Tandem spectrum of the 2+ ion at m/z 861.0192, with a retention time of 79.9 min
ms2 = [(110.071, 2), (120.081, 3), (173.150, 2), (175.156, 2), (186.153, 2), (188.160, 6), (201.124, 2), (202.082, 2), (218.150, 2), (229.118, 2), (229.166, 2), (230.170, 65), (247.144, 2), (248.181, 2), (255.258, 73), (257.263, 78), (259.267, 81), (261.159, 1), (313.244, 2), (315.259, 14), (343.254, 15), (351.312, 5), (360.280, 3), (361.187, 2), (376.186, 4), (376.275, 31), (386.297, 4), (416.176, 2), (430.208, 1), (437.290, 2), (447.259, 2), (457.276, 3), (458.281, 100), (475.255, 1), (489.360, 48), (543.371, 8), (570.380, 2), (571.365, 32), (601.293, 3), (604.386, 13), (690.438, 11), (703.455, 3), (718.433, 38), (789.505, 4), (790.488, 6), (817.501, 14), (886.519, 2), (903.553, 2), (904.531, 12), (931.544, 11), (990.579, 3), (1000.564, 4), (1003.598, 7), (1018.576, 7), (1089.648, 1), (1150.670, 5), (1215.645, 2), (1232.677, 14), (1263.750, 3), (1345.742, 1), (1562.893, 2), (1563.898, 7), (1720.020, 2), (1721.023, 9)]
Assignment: (+229.16)-LDLFVNSVDLK(+229.16)
Chance of being right: 0.50
Alternatives: (+229.16)-LDIFVNSVDIK(+229.16) 0.50
Precursor neutral mass: 1720.024 Da
What each peak is (top candidate):
120.081 → imm(F)
201.124 → internal-DL-CO
202.082 → internal-NS
229.118 → internal-DL
230.170 → intact tag
247.144 → internal-FV
261.159 → internal-LF
315.259 → a1
343.254 → b1
361.187 → internal-FVN
376.186 → internal-DLF
376.275 → y1
416.176 → internal-NSVD
458.281 → b2
475.255 → internal-DLFV
489.360 → y2
543.371 → a3
571.365 → b3
604.386 → y3
690.438 → a4
703.455 → y4
718.433 → b4
789.505 → a5
790.488 → y5
817.501 → b5
886.519 → y6-H2O
903.553 → a6
904.531 → y6
931.544 → b6
990.579 → a7
1000.564 → b7-H2O
1003.598 → y7
1018.576 → b7
1150.670 → y8
1215.645 → b9-NH3
1232.677 → b9
1263.750 → y9
1721.023 → precursor

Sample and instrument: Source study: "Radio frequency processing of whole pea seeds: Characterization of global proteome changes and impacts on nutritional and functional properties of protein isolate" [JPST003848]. The sample is from Lathyrus oleraceus subsp. oleraceus. Sample conditions: material: seed protein isolate. enzyme=trypsin. Source instrument: Q Exactive.